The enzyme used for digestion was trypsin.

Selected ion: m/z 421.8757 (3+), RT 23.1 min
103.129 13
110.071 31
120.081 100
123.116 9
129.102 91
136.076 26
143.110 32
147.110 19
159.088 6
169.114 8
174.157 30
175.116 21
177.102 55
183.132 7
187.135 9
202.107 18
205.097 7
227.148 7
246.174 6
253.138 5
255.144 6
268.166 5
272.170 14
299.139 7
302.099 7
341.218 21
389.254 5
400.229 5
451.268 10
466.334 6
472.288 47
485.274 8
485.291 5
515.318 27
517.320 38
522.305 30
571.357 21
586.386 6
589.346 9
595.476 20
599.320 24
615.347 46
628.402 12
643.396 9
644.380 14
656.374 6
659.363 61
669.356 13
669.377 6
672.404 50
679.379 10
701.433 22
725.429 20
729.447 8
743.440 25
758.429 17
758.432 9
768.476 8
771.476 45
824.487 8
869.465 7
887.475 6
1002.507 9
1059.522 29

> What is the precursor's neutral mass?
The m/z less the proton mass (1.00728), all multiplied by 3, is 1262.605 Da.

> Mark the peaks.
451.268 [y3 +YLR]; 522.305 [y4 +A]; 659.363 [y5 +H]; 758.429 [y6 +V]; 887.475 [y7 +E]; 1002.507 [y8 +D]; 1059.522 [y9 +G]; 205.097 [b2 +GF]; 869.465 [y7-H2O]; 177.102 [a2]; 302.099 [int GDE]; 110.071 [imm(H)]; 120.081 [imm(F)]; 136.076 [imm(Y)]

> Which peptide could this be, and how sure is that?
GFGDEVHAYLR (firm)

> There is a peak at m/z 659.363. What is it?
That peak, m/z 659.363, is y5: the last 5 residues (HAYLR), charge 1+.